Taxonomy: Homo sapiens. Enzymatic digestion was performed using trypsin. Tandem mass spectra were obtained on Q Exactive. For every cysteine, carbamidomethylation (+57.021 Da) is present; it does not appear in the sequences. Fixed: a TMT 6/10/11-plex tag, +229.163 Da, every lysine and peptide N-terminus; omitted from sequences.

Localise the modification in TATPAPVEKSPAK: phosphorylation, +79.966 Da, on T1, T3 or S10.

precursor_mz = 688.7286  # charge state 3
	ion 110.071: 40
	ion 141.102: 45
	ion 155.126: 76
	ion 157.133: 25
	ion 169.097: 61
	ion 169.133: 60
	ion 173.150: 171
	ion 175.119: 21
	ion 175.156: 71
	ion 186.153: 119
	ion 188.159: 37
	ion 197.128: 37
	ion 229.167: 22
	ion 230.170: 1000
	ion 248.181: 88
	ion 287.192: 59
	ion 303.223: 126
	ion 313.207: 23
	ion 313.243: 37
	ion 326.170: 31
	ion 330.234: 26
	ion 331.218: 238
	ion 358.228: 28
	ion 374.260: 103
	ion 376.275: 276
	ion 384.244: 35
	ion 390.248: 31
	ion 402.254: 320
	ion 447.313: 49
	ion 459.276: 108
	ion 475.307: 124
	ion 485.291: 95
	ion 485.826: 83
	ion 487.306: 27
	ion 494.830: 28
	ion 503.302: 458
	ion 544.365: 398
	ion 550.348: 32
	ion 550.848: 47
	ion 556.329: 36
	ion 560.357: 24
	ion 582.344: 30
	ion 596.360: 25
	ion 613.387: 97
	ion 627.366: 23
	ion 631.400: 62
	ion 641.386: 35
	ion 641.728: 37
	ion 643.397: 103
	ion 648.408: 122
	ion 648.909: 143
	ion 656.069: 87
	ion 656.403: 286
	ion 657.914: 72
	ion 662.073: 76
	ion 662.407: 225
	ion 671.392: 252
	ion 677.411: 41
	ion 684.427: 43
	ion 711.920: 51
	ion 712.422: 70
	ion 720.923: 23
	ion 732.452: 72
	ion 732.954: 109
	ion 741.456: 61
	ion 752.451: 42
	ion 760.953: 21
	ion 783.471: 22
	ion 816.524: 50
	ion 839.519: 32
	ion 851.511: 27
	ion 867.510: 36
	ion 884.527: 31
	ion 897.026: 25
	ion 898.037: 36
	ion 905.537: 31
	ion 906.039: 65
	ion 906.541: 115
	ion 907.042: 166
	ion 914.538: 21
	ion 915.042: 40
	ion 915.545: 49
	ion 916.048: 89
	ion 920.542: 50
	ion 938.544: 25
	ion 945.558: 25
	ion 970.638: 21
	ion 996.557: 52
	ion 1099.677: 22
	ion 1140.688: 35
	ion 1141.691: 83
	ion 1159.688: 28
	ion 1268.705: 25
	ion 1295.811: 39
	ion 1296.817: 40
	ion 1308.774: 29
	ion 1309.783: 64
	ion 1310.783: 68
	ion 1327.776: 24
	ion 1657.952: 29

ion(s): b3 at 503.302, b5 at 671.392 and b8 at 996.557 | fits: S10 | does not fit: T3. S10 fits b2 at 402.254, b3 at 503.302 and b5 at 671.392; the alternative, T1, fails to. The answer is S10, corresponding to TATPAPVEKS(+79.97)PAK.

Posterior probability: 99%
Peak identities:
| m/z | ion |
|---|---|
| 376.275 | y1 |
| 447.313 | y2 |
| 544.365 | y3 |
| 331.218 | b1 |
| 402.254 | b2 |
| 503.302 | b3 |
| 671.392 | b5 |
| 867.510 | b7 |
| 996.557 | b8 |
| 677.411 | b9(2+) |
| 613.387 | y4-H3PO4 |
| 970.638 | y5-H3PO4 |
| 485.826 | y5-H3PO4(2+) |
| 1099.677 | y6-H3PO4 |
| 550.348 | y6-H3PO4(2+) |
| 1295.811 | y8-H3PO4 |
| 648.408 | y8-H3PO4(2+) |
| 732.452 | y10-H3PO4(2+) |
| 384.244 | b2-H2O |
| 485.291 | b3-H2O |
| 582.344 | b4-H2O |
| 711.920 | b10-H3PO4(2+) |
| 303.223 | a1 |
| 374.260 | a2 |
| 475.307 | a3 |
| 643.397 | a5 |
| 839.519 | a7 |
| 656.069 | p-H3PO4(3+) |
| 326.170 | int(PVE) |
| 230.170 | cleaved tag |
| 648.909 | y8-H3PO4(2+) M+1 |
| 712.422 | b10-H3PO4(2+) M+1 |
| 732.954 | y10-H3PO4(2+) M+1 |
| 1296.817 | y8-H3PO4 M+1 |